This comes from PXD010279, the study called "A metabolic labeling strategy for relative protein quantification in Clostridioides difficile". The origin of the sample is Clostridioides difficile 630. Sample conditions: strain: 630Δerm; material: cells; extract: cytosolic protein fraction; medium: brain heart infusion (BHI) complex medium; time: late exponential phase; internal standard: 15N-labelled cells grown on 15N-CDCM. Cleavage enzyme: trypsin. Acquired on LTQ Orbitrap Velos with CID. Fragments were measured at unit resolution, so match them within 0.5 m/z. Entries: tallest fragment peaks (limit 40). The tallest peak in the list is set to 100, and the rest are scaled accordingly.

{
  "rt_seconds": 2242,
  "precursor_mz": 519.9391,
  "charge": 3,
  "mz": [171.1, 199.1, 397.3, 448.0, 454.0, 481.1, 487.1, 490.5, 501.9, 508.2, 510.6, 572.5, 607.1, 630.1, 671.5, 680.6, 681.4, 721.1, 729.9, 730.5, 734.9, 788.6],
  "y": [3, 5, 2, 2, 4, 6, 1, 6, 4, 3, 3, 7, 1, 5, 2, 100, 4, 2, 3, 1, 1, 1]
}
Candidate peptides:
1. VVTN[+0.9840]GQVAGYIHGGGK | 85%
Elemental formula: C68H108N20O22 | Monoisotopic mass: 1556.7947 Da | Precursor mass error: +0.5 ppm | Matched intensity: 73% | Protein: Elongation factor Ts (tsf, Q185S9) | Position in protein: 147-162 | Protein's organism: Clostridioides difficile | Neutral mass: 1556.795 Da
Interpreted peaks:
171.1 → a(2)
199.1 → b(2)
572.5 → y(12)++
630.1 → y(13)++
680.6 → y(14)++
729.9 → y(15)++